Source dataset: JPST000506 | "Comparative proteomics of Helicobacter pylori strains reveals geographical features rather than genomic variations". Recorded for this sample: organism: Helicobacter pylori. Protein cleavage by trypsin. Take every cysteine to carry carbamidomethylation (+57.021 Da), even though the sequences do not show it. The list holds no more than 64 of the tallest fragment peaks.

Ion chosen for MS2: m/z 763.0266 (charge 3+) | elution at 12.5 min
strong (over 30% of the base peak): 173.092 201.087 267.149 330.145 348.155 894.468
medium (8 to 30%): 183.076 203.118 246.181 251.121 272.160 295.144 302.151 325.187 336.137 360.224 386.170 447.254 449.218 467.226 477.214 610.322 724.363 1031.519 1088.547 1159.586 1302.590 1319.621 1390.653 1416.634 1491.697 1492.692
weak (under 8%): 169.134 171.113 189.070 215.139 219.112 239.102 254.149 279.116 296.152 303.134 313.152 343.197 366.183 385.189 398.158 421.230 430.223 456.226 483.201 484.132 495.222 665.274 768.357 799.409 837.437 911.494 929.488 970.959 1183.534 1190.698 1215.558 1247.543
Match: EAFFMGITACAGHGLNYSNVK
Assignment confidence: 0.99
Modified residues: only the fixed ones
Elemental formula: C101H151N27O30S2
Theoretical neutral mass: 2286.0562 Da
Precursor mass error: +0.8 ppm
Share of listed intensity explained: 85%
Bond coverage: 16 of 20
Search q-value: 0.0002
Protein: Pyridoxine 5'-phosphate synthase (pdxJ, A0AAD1DBM3)
Location: 203-223
Protein's organism: Helicobacter pylori
Neutral mass: 2286.058 Da
Marked peaks: 171.11 [internal GI], 173.09 [a2], 183.08 [b2-H2O], 189.07 [internal MG], 201.09 [b2], 215.14 [internal IT], 219.11 [internal AF], 246.18 [y2], 251.12 [internal FM-CO], 254.15 [internal GIT-H2O], 267.15 [internal FF-CO], 272.16 [internal GIT], 279.12 [internal FM], 295.14 [internal FF], 296.15 [internal FF 13C], 302.15 [internal MGI], 330.15 [b3-H2O], 336.14 [internal FMG], 343.20 [y3-NH3], 348.16 [b3], 360.22 [y3], 366.18 [internal AFF], 447.25 [y4], 449.22 [internal FMGI], 467.23 [a4], 477.21 [b4-H2O], 483.20 [internal FFMG], 495.22 [b4], 610.32 [y5], 665.27 [b6-H2O], 724.36 [y6], 837.44 [y7], 894.47 [y8], 1031.52 [y9], 1088.55 [y10], 1159.59 [y11], 1302.59 [y12-NH3], 1319.62 [y12], 1390.65 [y13], 1491.70 [y14], 1492.69 [y14 13C]